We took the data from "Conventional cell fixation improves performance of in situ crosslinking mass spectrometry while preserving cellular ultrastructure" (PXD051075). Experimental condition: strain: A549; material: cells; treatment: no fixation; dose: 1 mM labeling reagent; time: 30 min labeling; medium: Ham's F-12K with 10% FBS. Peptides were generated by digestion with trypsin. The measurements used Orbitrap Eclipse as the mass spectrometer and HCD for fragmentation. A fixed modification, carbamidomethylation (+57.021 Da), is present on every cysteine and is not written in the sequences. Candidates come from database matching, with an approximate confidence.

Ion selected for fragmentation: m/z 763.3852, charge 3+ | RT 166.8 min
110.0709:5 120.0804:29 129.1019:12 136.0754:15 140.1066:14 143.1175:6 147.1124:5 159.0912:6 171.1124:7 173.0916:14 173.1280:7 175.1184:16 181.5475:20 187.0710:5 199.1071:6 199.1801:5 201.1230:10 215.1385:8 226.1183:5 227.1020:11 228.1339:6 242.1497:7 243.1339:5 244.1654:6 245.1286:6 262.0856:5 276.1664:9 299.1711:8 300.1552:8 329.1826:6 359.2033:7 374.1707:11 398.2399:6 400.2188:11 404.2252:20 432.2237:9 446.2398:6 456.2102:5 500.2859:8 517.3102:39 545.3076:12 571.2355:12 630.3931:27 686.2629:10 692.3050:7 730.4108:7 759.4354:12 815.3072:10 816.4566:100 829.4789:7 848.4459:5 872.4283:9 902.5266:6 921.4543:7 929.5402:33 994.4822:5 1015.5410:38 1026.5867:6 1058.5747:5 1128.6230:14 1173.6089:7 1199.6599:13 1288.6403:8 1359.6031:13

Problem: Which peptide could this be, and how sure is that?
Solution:
#1 VGIGAFPTEQDN(+0.98)EIGELLQTR - 98%

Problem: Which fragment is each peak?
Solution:
120.0804,F immonium
129.1019,a2
143.1175,internal GI-CO
171.1124,internal GI
175.1184,y1
187.0710,internal GE
199.1071,internal PT
215.1385,internal EI-CO
228.1339,internal GIG
242.1497,internal LQ
243.1339,internal EI
245.1286,internal FP
276.1664,y2
299.1711,internal GIGA
300.1552,internal EIG
398.2399,b5
400.2188,y7-NH3(2+)
404.2252,y3
456.2102,internal PTEQ
500.2859,y4-NH3
517.3102,y4
545.3076,b6
571.2355,internal PTEQD
630.3931,y5
686.2629,internal PTEQDN(+0.98)
759.4354,y6
816.4566,y7
872.4283,y15(2+)
929.5402,y8
1058.5747,y9
1173.6089,y10
1288.6403,y11
1359.6031,b13